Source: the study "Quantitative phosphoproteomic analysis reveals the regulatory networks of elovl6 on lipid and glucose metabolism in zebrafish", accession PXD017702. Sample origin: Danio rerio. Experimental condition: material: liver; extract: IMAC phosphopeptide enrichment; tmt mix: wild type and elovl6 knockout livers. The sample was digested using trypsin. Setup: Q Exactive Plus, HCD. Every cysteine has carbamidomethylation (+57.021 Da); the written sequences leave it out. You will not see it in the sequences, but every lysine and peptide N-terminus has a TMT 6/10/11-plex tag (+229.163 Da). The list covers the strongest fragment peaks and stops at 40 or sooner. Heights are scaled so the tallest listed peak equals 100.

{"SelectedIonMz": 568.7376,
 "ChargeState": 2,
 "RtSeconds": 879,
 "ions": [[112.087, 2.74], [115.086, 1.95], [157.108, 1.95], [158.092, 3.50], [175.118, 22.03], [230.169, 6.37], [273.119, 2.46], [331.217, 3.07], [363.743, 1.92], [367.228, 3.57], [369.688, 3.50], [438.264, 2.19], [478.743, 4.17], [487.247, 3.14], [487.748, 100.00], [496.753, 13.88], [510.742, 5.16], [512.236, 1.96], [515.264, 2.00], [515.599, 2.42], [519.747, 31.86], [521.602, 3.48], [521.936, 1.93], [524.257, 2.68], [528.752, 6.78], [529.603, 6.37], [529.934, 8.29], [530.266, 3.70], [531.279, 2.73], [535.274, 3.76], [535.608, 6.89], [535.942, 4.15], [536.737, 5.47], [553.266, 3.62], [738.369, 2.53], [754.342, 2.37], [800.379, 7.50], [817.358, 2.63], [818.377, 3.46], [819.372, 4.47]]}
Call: TMS(ph)M(ox)ADR [95%]
Calculated monoisotopic mass: 1135.4606 Da; Error: +0.1 ppm; Cleavages seen: 2 of 6; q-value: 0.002; Source protein: BAG family molecular chaperone regulator 2 (bag2, A0A8M1PFF3); Precursor neutral mass: 1135.461 Da; Residues whose order the peaks leave open: M2-D6
Ions assigned: immonium R-NH3 (112.087) | y1-H2O (157.108) | y1-NH3 (158.092) | y1 (175.118) | tag ion (230.169) | y2-NH3 (273.119) | b1 (331.217) | p-H3PO4++ (519.747) | b3-H3PO4 (531.279) | p-CH4SO++ (536.737)